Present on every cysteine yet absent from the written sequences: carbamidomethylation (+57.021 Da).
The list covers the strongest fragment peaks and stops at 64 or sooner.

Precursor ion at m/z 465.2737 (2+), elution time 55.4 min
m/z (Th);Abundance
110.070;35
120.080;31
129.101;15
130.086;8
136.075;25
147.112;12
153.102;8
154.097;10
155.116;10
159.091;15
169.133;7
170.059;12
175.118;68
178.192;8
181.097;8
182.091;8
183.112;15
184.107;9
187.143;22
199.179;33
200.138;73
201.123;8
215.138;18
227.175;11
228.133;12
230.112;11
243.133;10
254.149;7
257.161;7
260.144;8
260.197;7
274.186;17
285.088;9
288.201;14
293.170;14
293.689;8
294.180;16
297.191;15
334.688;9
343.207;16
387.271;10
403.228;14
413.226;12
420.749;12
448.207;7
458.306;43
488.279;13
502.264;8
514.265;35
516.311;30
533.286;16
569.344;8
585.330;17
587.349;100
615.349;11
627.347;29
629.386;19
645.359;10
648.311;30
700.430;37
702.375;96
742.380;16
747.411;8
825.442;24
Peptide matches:
* AGTLEALVR, secure, 99%
Modifications: none
Elemental formula: C40H72N12O13
Backbone bonds with an ion: 6 of 8
From protein: Ral guanine nucleotide dissociation stimulator-like 2 (RGL2, O15211)
Position in protein: 94-102
Neutral mass: 928.533 Da
Order taken from the database: A1-T3
Explained peaks: 175.118 y(1) | 230.112 b(3) | 257.161 y(2)-17 | 274.186 y(2) | 294.180 y(5)^2+ | 387.271 y(3) | 420.749 y(8)-18^2+ | 458.306 y(4) | 569.344 y(5)-18 | 587.349 y(5) | 700.430 y(6)

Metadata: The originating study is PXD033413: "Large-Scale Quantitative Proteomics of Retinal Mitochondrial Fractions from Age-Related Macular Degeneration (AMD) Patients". Organism of origin: Homo sapiens. Experimental condition: material: retinal pigment epithelium, organelle-enriched fraction; clinical group: no AMD (Minnesota Grading System stage 1). Digestion enzyme: trypsin. Which instrument? Orbitrap Fusion Lumos.